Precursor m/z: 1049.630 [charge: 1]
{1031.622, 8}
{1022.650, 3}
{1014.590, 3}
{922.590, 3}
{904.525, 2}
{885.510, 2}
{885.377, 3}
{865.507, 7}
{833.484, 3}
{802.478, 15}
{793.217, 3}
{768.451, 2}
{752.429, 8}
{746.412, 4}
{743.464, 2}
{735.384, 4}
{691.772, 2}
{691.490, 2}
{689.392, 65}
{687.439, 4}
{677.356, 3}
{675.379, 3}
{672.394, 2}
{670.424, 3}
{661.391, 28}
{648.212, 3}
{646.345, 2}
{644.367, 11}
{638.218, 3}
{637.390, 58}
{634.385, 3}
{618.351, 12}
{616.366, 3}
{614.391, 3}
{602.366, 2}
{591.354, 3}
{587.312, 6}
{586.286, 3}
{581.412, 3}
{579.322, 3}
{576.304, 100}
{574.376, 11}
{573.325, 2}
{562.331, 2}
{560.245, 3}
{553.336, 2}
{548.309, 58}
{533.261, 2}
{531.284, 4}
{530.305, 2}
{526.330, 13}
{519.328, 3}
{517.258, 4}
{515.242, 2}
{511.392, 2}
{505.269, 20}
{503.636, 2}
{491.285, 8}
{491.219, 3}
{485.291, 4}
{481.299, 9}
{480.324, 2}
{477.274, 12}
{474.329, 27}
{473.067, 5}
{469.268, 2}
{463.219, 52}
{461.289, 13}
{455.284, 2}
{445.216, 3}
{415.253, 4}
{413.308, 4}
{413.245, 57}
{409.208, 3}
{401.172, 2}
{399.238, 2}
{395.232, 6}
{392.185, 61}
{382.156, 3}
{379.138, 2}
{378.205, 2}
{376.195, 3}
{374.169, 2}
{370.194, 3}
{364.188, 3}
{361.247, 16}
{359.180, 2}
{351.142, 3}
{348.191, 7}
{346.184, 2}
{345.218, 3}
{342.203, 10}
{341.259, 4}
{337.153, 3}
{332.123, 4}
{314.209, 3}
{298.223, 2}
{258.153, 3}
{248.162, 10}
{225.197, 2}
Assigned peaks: 248.162 (y(2)); 298.223 (b(3)); 342.203 (ILD internal); 361.247 (y(3)); 392.185 (LDY internal); 395.232 (b(4)-H2O); 413.245 (b(4)); 474.329 (y(4)); 491.285 (YLIT internal); 505.269 (ILDY internal); 548.309 (a(5)); 576.304 (b(5)); 637.390 (y(5)); 661.391 (a(6)); 689.392 (b(6)); 735.384 (y(6)-NH3); 752.429 (y(6)); 802.478 (b(7)); 865.507 (y(7)); 885.510 (b(8)-H2O); 1031.622 (precursor-H2O)
Candidate: AILDYLITK
Confidence in the match: very strong
Modifications: none | Calculated monoisotopic mass: 1048.6168 Da | Matched intensity: 63% | Protein match: Endoribonuclease Dicer (DICER1, Q9UPY3) | Location: 1710-1718 | Species: Homo sapiens | Neutral mass: 1048.623 Da

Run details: Species sampled: Homo sapiens. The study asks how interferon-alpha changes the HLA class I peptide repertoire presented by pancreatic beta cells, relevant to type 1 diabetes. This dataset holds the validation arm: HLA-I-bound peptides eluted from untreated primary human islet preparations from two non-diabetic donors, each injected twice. The sample: material: pancreatic islets; clinical group: non-diabetic donor; treatment: none (untreated); extract: HLA class I-bound peptides (W6/32 immunoprecipitation). No protease was added before measurement. Spectrometer: timsTOF SCP.